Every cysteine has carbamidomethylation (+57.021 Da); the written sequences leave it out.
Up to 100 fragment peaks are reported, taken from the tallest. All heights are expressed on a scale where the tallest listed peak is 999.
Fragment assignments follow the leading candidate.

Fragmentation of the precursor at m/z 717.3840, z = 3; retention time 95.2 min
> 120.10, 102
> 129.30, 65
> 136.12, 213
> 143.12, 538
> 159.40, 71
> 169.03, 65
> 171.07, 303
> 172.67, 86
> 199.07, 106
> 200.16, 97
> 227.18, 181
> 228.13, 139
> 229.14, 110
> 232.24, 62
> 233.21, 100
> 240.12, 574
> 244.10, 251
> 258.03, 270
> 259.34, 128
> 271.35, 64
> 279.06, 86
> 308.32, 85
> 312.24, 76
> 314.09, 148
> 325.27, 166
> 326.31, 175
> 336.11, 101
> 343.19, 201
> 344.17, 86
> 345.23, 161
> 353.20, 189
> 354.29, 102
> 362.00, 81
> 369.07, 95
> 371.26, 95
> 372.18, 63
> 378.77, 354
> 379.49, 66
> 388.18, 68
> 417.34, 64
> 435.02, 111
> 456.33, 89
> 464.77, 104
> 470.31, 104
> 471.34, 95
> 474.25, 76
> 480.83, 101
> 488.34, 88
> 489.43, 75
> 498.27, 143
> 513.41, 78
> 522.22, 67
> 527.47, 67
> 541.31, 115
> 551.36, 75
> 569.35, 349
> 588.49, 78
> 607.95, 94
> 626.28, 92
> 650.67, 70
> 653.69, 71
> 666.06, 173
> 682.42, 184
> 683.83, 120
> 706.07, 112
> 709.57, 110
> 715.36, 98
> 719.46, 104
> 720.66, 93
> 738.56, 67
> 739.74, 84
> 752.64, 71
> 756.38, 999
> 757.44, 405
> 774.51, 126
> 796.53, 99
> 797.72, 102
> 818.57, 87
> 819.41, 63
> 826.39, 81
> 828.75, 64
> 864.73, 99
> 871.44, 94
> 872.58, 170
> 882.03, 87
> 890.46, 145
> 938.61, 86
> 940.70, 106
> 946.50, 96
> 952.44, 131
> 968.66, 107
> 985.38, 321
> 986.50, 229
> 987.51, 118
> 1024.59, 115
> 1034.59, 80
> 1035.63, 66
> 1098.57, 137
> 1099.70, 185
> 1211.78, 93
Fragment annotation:
756.38 → y7
240.12 → b3-H2O
143.12 → a2
757.44 → y7 isotope
378.77 → y7^2
985.38 → y9
171.07 → b2
258.03 → b3
244.10 → y2
986.50 → y9 isotope
353.20 → b4-H2O
345.23 → y3
890.46 → y17^2
1098.57 → y10
470.31 → b10^2
371.26 → b4
871.44 → y8
1034.59 → b11-H2O
474.25 → y4
1035.63 → b11-H2O isotope
Putative IDs:
#1 GISLPESALALLNDPANETPK [0.99]
Modified residues: none
Calculated mass: 2149.1267 Da
Precursor mass error: +1.6 ppm
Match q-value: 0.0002
Residues the ladder does not order: G1-I2, P5-A10, P15-N17, P20-K21

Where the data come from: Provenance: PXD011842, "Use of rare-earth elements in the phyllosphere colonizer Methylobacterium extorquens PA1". The sample analysed here came from Methylorubrum extorquens PA1. The study examines how rare-earth elements such as La3+ regulate methanol dehydrogenases and other proteins in the phyllosphere bacterium Methylobacterium extorquens PA1. Proteomes of bacteria recovered from Arabidopsis thaliana leaves (in planta) were compared with those of bacteria grown on plates, and La3+-regulated proteins were identified in defined media. Sample details: strain: PA1; material: bacterial cells. Digestion: trypsin. Instrument used: Orbitrap Fusion. Fragmentation used: HCD. Fragment tolerance: 0.5 m/z.